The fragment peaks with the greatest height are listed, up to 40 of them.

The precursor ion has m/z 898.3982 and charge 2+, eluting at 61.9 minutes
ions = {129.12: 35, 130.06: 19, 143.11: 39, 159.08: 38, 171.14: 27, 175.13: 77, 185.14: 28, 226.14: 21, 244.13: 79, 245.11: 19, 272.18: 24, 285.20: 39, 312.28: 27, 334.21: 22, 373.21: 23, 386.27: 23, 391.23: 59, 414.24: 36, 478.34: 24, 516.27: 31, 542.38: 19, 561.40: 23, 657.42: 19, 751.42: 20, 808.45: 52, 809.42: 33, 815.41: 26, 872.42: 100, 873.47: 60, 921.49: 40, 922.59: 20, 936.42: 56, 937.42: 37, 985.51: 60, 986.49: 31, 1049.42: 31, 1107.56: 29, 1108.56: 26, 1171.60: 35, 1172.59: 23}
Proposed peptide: GINEFWIGSADM[+15.9949]M[+15.9949]HR
P(correct): 0.99
Other contenders: none
Modifications: oxidation on M12 and oxidation on M13; Formula: C77H114N22O24S2; Theoretical neutral mass: 1794.7818 Da; Mass error: +0.0 ppm; Intensity explained: 32%; Bond coverage: 8 of 14; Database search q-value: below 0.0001; Precursor neutral mass: 1794.782 Da
Assigned peaks: 143.11 (a2), 159.08 (imm(W)), 171.14 (b2), 175.13 (y1), 285.20 (b3), 312.28 (y2), 386.27 (a4), 414.24 (b4), 561.40 (b5), 936.42 (y8), 937.42 (y8 isotope), 1049.42 (y9)

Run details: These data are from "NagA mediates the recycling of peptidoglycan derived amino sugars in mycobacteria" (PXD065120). Derived from Mycolicibacterium smegmatis. Conditions of this sample: material: whole cells; medium: Middlebrook 7H9; time: mid-exponential phase (OD600 0.8); genotype: wild type. The enzyme used for digestion was trypsin. Analysis was carried out on Orbitrap Fusion. Fragments were measured at unit resolution, so match them within 0.5 m/z.